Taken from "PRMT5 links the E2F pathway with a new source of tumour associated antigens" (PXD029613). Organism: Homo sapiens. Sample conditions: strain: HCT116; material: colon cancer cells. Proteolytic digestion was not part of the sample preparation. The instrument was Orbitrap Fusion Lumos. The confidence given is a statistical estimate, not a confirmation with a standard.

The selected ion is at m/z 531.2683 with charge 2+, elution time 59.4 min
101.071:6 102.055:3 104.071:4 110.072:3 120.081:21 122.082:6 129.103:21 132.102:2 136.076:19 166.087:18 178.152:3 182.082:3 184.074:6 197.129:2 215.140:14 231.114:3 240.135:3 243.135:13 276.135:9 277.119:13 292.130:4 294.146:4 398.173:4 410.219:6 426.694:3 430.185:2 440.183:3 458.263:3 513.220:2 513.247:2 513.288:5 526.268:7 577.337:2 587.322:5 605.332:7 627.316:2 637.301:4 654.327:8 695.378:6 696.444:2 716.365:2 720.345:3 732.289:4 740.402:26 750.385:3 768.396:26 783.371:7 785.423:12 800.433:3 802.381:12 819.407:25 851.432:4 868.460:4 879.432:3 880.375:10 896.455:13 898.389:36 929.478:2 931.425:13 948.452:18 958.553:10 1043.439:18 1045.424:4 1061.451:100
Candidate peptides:
- LEKSFYQF - 0.99
Molecular formula: C52H72N10O14; Precursor mass error: -0.8 ppm; Backbone bonds with an ion: 6 of 7; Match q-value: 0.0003; Source protein: Exosome RNA helicase MTR4 (MTREX, P42285); Protein's organism: Homo sapiens; Observed mass: 1060.522 Da; Order not fixed by the main ion series: K3-S4
Fragment matches: 740.402: a6; 768.396: b6; 819.407: y6; 120.081: immonium F; 136.076: immonium Y; 948.452: y7; 166.087: y1; 215.140: a2; 243.135: b2; 277.119: y2-NH3; 896.455: b7; 931.425: y7-NH3; 802.381: y6-NH3; 276.135: y2-H2O; 605.332: b5; 526.268: internal-KSFY; 101.071: immonium Q; 587.322: b5-H2O; 294.146: y2; 868.460: a7; 398.173: internal-SFY; 879.432: b7-NH3; 440.183: y3-NH3; 750.385: b6-H2O; 458.263: b4; 102.055: immonium E; 577.337: a5